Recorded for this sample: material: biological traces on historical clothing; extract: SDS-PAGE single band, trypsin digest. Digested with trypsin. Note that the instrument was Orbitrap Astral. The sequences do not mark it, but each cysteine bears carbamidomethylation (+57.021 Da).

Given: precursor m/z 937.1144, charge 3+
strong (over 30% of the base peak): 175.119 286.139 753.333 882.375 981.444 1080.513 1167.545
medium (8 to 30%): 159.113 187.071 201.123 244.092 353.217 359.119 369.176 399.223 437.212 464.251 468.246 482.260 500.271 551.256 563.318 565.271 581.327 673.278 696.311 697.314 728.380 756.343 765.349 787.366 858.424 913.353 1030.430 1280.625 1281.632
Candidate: EGVITVEEGSGLDNELSVVEGMQFDR [near certain, 99%]
Modified residues: none; Chemical formula: C118H189N31O46S; Precursor error: +3.2 ppm; Intensity explained: 79%; Order not shown by the fragments: E1-G2, V6-E7, E8-E15, F24-D25
Peak identities:
- 175.12: y1
- 187.07: b2
- 201.12: internal TV
- 244.09: internal NE
- 286.14: b3
- 359.12: internal DNE
- 399.22: b4
- 437.21: y3
- 482.26: b5-18
- 500.27: b5
- 565.27: y4
- 581.33: b6-18
- 696.31: y5
- 728.38: b7
- 753.33: y6
- 882.38: y7
- 981.44: y8
- 1080.51: y9
- 1167.55: y10
- 1280.63: y11
- 1281.63: y11 M+1